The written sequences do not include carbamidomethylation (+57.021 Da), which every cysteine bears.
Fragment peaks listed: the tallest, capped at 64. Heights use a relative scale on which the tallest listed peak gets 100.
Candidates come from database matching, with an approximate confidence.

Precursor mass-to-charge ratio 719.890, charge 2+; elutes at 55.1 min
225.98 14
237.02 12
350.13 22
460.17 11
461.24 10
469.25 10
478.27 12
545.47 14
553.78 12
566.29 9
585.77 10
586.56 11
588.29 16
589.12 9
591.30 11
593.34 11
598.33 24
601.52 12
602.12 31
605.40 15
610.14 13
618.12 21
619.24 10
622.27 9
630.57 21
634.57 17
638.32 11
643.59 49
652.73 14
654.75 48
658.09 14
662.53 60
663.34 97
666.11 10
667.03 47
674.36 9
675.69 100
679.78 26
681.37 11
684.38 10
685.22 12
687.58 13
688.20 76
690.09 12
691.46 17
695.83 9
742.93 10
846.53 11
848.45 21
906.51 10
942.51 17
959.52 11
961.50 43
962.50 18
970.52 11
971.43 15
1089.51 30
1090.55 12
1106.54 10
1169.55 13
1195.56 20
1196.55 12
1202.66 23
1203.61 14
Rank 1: DKPKHIEIQLM[Oxidation]A (0.99)
Calculated mass: 1437.7650 Da | Explained intensity: 33% | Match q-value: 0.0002 | Protein match: Pyruvate carboxylase (pyr1, Q9UUE1) | Precursor neutral mass: 1437.765 Da | Residues whose order the peaks leave open: P3-K4, H5-E7, M11-A12
Ions assigned:
mz,ion
225.98,b2-H2O
237.02,y2
350.13,y3
460.17,y4-H2O
469.25,b4
478.27,y4
588.29,b5-H2O
591.30,y5
598.33,y10++
602.12,b10++
662.53,y11++
848.45,b7
961.50,b8
962.50,b8 M+1
970.52,y8
1089.51,b9
1090.55,b9 M+1
1195.56,y10
1196.55,y10 M+1
1202.66,b10
1203.61,b10 M+1

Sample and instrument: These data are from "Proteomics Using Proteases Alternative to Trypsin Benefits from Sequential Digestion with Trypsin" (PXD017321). Organism of origin: Schizosaccharomyces pombe OY26. The sample: strain: oy26; material: whole cell lysate; extract: in-gel digest with AspN. Proteins were proteolysed with Asp-N. Instrument = LTQ Orbitrap Elite; fragmentation = CID. Fragment m/z values are accurate only to about 0.5.